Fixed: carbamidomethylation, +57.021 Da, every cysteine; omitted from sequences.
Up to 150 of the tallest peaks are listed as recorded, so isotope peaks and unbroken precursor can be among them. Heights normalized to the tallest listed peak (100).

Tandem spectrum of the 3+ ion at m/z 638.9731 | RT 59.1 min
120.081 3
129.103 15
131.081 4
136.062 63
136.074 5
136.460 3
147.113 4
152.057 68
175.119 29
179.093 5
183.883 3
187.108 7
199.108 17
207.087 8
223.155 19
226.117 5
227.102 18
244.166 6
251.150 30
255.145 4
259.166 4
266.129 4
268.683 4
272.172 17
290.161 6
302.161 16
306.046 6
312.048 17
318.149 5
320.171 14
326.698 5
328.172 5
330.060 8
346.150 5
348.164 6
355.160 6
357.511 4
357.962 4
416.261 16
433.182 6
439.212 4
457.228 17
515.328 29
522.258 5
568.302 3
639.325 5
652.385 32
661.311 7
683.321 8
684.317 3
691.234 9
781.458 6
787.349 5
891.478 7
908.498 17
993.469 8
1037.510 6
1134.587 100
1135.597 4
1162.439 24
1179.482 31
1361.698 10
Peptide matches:
  HLS[Phospho]HPEPEQQHVIQR (0.99)
Modifications: phosphorylation on S3
Monoisotopic mass: 1913.8898 Da
Mass error: +4.0 ppm
Matched intensity: 45%
Taxon: Mus musculus
Observed mass: 1913.897 Da
Residues the ladder does not order: H1-L2, S3-E6, P7-E8, I13-Q14
Peak labels: 175.12 -> y1, 199.11 -> internal PE-28, 223.16 -> a2, 227.10 -> internal PE, 251.15 -> b2, 320.17 -> b3-98, 326.70 -> y5^2+, 355.16 -> internal PEQ, 416.26 -> y3, 457.23 -> b4-98, 515.33 -> y4, 652.39 -> y5, 683.32 -> b6-98, 891.48 -> y7-17, 908.50 -> y7, 1134.59 -> y9, 1135.60 -> y9 isotope

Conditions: Source organism: Mus musculus. The peptides result from digestion with trypsin. The measurements were made on Q Exactive HF.